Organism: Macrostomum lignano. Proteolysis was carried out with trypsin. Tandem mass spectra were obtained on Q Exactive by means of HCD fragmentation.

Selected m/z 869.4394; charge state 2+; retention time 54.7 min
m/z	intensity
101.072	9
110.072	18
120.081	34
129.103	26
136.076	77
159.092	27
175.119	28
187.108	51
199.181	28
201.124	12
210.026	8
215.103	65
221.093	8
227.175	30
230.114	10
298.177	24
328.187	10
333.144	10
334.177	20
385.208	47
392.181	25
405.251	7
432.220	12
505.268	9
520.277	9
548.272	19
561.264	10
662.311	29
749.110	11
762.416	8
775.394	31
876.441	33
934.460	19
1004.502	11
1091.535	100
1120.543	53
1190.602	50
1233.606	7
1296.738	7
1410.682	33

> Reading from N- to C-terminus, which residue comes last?
That is arginine (R).

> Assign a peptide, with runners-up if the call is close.
DVLGYVSQTLTEQER
Confidence: confident, 99%
Alternatives: none in contention

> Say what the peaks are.
imm. Q 101.072
imm. Y 136.076
y1 175.119
a2 187.108
b2 215.103
GY internal 221.093
QT internal 230.114
b3 328.187
LGY internal 334.177
b4 385.208
y3 432.220
a5 520.277
b5 548.272
y4 561.264
y5 662.311
y6 775.394
y7 876.441
y8 1004.502
y9 1091.535
y10 1190.602
y12 1410.682

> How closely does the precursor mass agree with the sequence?
A theoretical m/z of 869.4363 puts the error at +3.5 ppm.

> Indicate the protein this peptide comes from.
Caprin-1 dimerization domain-containing protein (BOX15_Mlig029713g1, A0A267F6Z1), residues 72 to 86 (other genes whose proteins hold it: 3).

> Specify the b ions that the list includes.
b2, b3, b4 and b5.